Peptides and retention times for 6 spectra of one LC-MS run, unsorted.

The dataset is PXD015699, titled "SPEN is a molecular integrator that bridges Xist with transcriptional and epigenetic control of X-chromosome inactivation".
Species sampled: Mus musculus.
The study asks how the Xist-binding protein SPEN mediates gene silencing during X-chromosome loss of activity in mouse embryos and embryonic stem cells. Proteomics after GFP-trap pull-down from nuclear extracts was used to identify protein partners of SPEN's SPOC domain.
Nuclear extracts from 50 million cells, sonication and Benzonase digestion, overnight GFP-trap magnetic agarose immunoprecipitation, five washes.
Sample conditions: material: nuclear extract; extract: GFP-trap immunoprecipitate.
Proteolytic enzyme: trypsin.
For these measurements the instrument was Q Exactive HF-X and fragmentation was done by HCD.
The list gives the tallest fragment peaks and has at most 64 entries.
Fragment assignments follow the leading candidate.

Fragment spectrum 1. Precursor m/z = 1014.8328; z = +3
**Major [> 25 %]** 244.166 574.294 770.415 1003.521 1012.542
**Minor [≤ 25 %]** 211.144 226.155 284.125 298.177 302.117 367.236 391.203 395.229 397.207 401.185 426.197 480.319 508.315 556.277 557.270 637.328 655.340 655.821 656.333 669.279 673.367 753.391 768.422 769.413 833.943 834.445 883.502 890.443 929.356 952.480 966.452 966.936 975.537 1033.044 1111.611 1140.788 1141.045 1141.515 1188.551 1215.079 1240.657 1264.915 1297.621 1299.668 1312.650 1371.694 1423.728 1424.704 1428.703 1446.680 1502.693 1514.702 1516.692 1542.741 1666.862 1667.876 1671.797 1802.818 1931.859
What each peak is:
574.294	y5
673.367	y6 +V
770.415	y7 +P
883.502	y8 +L
1012.542	y9 +E
1111.611	y10 +V
1240.657	y11 +E
1371.694	y12 +M
1312.650	y23(2+)
890.443	b8
1003.521	b9 +I
1299.668	b12 +PAQ
1428.703	b13 +E
1542.741	b14 +N
1671.797	b15 +E
1802.818	b16 +M
1931.859	b17 +E
966.452	b17(2+)
556.277	y5-H2O
557.270	y5-NH3
655.340	y6-H2O
656.333	y6-NH3
753.391	y7-NH3
302.117	b3-H2O
401.185	b4-H2O
211.144	internal-IP
298.177	internal-VPT
395.229	internal-PVPT
426.197	internal-PAQE
669.279	internal-PAQENE
Peptide candidates: {"MSTVSEVRIPAQENEMEVELPVPTNSR": "99%"}
RT (min): 72.1

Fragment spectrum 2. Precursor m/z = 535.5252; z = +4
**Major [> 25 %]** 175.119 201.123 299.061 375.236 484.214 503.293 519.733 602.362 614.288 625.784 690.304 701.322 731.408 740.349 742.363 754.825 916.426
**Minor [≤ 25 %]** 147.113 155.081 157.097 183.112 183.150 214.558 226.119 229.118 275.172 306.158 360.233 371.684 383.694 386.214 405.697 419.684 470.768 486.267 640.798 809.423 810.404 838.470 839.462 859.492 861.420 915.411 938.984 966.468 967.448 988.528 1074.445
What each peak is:
175.119	y1 +R
375.236	y3 +SL
503.293	y4 +Q
602.362	y5 +V
731.408	y6 +E
859.492	y7 +K
614.288	b6
701.322	b7 +S
484.214	b9(2+) +HE
519.733	b10(2+) +A
640.798	b12(2+) +LE
486.267	y4-NH3
Peptide candidates: {"RGPTSDSHEALEKEVQSLR": "99%"}
RT (min): 40.4

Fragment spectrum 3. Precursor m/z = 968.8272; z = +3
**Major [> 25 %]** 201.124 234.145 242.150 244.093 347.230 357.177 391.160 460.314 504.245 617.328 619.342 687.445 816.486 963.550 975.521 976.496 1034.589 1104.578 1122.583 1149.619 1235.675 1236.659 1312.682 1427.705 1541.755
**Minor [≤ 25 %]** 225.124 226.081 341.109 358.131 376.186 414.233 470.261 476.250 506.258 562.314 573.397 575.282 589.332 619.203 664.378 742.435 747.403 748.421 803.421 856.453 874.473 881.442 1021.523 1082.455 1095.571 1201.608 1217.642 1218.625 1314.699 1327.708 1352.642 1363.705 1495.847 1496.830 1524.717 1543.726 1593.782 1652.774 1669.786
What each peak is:
234.145	y2 +SK
347.230	y3 +I
460.314	y4 +L
573.397	y5 +L
687.445	y6 +N
816.486	y7 +E
963.550	y8 +F
1034.589	y9 +A
1149.619	y10 +D
1312.682	y11 +Y
1427.705	y12 +D
1541.755	y13 +N
1669.786	y14 +Q
242.150	b2 +IQ
357.177	b3 +D
504.245	b4 +F
617.328	b5 +I
874.473	b7 +KE
975.521	b8 +T
1122.583	b9 +F
1235.675	b10 +I
1524.717	y13-NH3
1652.774	y14-NH3
225.124	b2-NH3
856.453	b7-H2O
1104.578	b9-H2O
1217.642	b10-H2O
1218.625	b10-NH3
476.250	a4
589.332	a5
201.124	internal-IS
244.093	internal-QD
376.186	internal-DFI
391.160	internal-QDF
470.261	internal-ENLL
506.258	internal-KETF
Peptide candidates: {"IQDFIKETFIQNDYDAFENLLISK": "99%"}
RT (min): 98.3

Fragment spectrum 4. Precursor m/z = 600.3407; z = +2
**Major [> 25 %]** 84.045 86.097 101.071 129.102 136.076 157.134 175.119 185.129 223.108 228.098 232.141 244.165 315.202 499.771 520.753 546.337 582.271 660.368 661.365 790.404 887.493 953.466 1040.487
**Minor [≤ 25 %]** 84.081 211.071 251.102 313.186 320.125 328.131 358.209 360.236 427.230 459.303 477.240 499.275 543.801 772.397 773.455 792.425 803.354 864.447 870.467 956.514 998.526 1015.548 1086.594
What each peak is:
244.165	y2 +PK
358.209	y3 +N
660.368	y6 +SSK
773.455	y7 +L
887.493	y8 +N
1015.548	y9 +Q
1086.594	y10 +A
543.801	y10(2+)
185.129	b2 +LA
313.186	b3 +Q
427.230	b4 +N
956.514	b9
129.102	y1-H2O
870.467	y8-NH3
998.526	y9-NH3
499.275	y9-H2O(2+)
499.771	y9-NH3(2+)
157.134	a2
84.045	imm(Q-NH3)
84.081	imm(K-NH3)
86.097	imm(L/I)
101.071	imm(Q)
Peptide candidates: {"LAQNLSSKNPK": "99%"}
RT (min): 22.8

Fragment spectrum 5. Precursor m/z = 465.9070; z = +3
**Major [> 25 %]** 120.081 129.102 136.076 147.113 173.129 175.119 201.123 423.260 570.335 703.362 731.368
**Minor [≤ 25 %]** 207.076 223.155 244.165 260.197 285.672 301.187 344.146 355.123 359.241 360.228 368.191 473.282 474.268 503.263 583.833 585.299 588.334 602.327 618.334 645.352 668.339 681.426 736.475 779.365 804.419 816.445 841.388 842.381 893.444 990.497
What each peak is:
147.113	y1 +K
244.165	y2 +P
301.187	y3 +G
668.339	y6 +GYF
893.444	y8 +PQ
990.497	y9 +P
503.263	b4
129.102	y1-H2O
779.365	y7-NH3
120.081	imm(F)
136.076	imm(Y)
Peptide candidates: {"YKNPPQGYFGPK": "99%"}
RT (min): 36.0

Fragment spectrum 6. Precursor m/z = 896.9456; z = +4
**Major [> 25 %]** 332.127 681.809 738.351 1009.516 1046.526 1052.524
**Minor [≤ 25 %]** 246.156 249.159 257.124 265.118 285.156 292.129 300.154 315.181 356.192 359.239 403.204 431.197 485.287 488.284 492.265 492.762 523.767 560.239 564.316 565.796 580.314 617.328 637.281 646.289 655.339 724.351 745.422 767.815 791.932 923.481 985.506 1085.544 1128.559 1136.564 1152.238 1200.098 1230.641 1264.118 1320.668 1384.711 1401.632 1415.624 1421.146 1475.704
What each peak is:
246.156	y2 +AR
359.239	y3 +L
488.284	y4 +E
617.328	y5 +E
745.422	y6 +K
565.796	y9(2+) +EQQ
1200.098	y19(2+)
1264.118	y20(2+) +Q
1320.668	y21(2+) +L
1384.711	y22(2+) +K
923.481	y22(3+)
985.506	y23(3+) +W
332.127	b3 +MAE
431.197	b4 +V
560.239	b5 +E
492.265	y8-H2O(2+)
492.762	y8-NH3(2+)
403.204	a4
300.154	internal-AEV
Peptide candidates: {"MAEVEAWKLQQLEEVRQQEEEQQKEELAR": "99%"}
RT (min): 59.5